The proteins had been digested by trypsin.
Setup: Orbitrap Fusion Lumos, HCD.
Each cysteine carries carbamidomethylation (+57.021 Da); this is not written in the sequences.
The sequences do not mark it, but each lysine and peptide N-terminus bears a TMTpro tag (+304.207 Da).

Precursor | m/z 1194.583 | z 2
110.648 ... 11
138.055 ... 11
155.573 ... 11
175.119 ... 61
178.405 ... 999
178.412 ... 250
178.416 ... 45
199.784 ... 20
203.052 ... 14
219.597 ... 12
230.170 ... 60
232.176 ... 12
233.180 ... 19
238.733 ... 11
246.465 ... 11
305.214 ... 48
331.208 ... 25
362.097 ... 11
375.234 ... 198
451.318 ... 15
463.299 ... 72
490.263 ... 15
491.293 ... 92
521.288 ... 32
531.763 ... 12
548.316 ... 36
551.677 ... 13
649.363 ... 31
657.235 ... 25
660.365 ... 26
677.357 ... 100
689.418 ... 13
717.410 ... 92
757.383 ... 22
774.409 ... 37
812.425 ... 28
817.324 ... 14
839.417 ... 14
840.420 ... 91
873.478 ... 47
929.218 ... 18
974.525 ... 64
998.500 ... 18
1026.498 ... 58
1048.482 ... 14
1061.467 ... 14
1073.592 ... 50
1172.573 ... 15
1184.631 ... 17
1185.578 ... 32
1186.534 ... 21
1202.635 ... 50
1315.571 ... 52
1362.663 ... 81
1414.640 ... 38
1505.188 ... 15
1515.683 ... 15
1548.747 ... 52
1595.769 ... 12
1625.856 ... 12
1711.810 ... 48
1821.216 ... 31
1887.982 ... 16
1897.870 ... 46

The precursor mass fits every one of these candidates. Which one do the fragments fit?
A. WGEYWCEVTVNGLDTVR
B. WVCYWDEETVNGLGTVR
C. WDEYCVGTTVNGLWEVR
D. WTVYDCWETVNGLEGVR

A

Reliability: firm, 99%
Peak assignments: y1 (175.119); y3 (375.234); y4 (490.263); y6 (660.365); y7 (774.409); y8 (873.478); y9 (974.525); y10 (1073.592); y11 (1202.635); y12 (1362.663); y13 (1548.747); y14 (1711.810); y16 (1897.870); b1 (491.293); b2 (548.316); b3 (677.357); b4 (840.420); b5 (1026.498); b6 (1186.534); b7 (1315.571); b8 (1414.640); b9 (1515.683); y7-17 (757.383); y11-18 (1184.631); a1 (463.299); a3 (649.363); a4 (812.425); a5 (998.500); parent-18^2 (1185.578); intact tag (305.214)